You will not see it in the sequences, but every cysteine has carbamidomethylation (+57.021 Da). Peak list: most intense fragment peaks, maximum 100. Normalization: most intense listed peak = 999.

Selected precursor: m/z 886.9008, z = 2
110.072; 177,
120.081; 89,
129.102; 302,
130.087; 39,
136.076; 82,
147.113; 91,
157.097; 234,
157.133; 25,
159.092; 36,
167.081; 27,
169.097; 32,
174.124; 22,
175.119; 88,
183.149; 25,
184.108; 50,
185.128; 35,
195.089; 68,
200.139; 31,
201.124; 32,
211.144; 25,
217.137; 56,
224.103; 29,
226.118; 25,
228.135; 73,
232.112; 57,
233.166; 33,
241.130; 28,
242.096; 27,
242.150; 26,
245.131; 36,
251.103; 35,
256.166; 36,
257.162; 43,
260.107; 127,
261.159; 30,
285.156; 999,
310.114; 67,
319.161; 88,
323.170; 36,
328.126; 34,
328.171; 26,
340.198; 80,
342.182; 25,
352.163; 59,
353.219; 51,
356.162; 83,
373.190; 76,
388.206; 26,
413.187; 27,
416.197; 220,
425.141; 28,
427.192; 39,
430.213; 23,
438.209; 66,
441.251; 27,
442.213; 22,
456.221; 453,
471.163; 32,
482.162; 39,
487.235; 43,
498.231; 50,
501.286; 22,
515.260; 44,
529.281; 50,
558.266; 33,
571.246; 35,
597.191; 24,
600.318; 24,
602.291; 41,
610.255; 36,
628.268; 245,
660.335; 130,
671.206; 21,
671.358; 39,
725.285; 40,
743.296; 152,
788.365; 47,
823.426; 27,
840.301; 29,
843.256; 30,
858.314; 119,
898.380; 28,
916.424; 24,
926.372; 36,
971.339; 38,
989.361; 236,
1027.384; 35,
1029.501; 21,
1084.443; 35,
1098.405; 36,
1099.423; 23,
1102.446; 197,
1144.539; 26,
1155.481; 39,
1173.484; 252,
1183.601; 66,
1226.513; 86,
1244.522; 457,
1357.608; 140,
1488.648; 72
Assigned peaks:
147.113 y1
319.161 y3
456.221 y4
571.246 y5
628.268 y6
743.296 y7
989.361 y9
1102.446 y10
1173.484 y11
1244.522 y12
1357.608 y13
1488.648 y14
157.097 b2
285.156 b3
416.197 b4
529.281 b5
600.318 b6
671.358 b7
130.087 y1-NH3
438.209 y4-H2O
610.255 y6-H2O
725.285 y7-H2O
1084.443 y10-H2O
1155.481 y11-H2O
1226.513 y12-H2O
129.102 a2
257.162 a3
501.286 a5
157.133 internal IA-CO
185.128 internal IA
195.089 internal HG
200.139 internal VQ-CO
217.137 internal MI-CO
228.135 internal VQ
232.112 internal QM-CO
245.131 internal MI
256.166 internal IAA
260.107 internal QM
310.114 internal GDH
373.190 internal QMI
425.141 internal DGDH
110.072 imm H
Assignment: GVQMIAALMDDGDHGDK
Reliability: 99%
PTMs: none; Share of listed intensity explained: 70%; Residues whose order the peaks leave open: G1-V2, M9-D10, G15-D16

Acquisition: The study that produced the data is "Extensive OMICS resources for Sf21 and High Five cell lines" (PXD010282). The study covers Spodoptera frugiperda and Trichoplusia ni. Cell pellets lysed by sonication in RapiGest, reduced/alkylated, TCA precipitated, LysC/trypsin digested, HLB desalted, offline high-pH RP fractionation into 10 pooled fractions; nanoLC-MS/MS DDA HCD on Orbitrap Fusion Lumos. Sample conditions: strain: Sf21; material: cells; extract: tryptic peptides, high pH reversed-phase prefractionated; method: MaxQuant Andromeda peak list, HCD FTMS. Peptides were generated by digestion with trypsin. Processing: isotope clusters collapsed and converted to charge 1; other peaks left as measured.